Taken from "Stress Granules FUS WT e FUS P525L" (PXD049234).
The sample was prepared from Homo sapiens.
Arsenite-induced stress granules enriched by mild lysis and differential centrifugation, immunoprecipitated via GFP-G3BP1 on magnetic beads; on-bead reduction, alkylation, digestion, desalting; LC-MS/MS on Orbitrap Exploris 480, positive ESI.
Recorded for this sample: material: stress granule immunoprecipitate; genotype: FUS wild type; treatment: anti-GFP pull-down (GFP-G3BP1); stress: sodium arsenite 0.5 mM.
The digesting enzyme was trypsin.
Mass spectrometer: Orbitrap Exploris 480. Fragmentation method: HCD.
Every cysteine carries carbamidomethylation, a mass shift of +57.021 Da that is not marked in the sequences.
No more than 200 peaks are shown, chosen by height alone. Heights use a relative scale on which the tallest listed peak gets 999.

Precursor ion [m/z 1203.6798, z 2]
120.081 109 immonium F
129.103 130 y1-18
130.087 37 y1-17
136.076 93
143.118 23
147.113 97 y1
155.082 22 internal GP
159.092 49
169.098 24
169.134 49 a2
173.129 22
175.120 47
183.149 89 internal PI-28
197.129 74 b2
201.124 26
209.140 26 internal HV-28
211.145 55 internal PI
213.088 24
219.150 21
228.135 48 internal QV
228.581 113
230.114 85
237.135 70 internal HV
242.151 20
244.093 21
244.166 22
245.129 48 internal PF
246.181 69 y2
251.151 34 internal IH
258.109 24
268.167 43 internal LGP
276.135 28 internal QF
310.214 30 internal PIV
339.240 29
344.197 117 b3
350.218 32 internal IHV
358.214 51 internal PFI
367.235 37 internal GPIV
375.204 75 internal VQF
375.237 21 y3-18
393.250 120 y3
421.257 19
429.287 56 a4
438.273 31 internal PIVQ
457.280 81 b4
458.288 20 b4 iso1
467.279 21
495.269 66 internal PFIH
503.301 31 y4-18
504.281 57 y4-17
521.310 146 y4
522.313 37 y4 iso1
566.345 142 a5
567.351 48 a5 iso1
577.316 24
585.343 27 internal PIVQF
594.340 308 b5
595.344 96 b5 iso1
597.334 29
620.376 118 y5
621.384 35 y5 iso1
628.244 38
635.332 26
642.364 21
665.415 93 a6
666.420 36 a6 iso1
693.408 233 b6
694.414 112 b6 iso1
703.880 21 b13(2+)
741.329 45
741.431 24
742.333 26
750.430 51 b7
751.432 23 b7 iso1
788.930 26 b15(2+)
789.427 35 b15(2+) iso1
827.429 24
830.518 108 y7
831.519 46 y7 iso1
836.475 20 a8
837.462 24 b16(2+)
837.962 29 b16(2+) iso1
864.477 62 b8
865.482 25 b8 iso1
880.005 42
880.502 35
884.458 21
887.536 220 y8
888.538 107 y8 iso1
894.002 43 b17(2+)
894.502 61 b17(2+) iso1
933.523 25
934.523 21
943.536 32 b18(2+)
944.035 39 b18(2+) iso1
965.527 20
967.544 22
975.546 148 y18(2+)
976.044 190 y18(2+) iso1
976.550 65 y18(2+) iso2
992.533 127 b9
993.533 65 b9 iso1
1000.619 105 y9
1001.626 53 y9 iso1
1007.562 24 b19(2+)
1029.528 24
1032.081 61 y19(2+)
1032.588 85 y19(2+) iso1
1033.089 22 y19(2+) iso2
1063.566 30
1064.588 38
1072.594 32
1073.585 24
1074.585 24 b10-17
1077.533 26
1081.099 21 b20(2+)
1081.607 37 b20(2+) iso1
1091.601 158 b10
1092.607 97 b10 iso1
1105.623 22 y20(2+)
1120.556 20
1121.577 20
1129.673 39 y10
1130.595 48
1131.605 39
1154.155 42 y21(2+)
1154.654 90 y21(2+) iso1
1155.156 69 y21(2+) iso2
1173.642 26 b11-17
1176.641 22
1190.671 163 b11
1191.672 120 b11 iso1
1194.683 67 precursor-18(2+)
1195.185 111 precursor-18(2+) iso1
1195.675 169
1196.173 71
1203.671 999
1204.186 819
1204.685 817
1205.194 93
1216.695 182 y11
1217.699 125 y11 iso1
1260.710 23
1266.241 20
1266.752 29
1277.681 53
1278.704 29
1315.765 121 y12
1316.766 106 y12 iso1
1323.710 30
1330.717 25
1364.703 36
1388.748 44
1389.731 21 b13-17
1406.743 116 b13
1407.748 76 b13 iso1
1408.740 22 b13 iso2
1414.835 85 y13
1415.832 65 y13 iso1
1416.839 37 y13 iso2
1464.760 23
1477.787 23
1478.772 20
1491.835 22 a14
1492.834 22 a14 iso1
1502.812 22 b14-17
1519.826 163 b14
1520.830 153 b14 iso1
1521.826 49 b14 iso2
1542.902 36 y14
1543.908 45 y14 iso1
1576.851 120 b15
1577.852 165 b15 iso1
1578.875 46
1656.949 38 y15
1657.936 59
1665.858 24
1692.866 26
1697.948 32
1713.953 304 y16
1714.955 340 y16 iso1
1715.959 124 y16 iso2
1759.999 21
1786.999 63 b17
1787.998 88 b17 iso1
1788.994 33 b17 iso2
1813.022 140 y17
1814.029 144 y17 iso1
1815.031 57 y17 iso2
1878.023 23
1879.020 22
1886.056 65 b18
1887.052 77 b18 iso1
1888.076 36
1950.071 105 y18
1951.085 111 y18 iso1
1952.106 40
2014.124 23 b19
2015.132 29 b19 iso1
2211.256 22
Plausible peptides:
* VPFIHVGNQVVSELGPIVQFVK (confidence 99%)
Formula: C114H180N28O29
Theoretical neutral mass: 2405.3471 Da
Bond coverage: 21 of 21
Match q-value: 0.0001
Species: Homo sapiens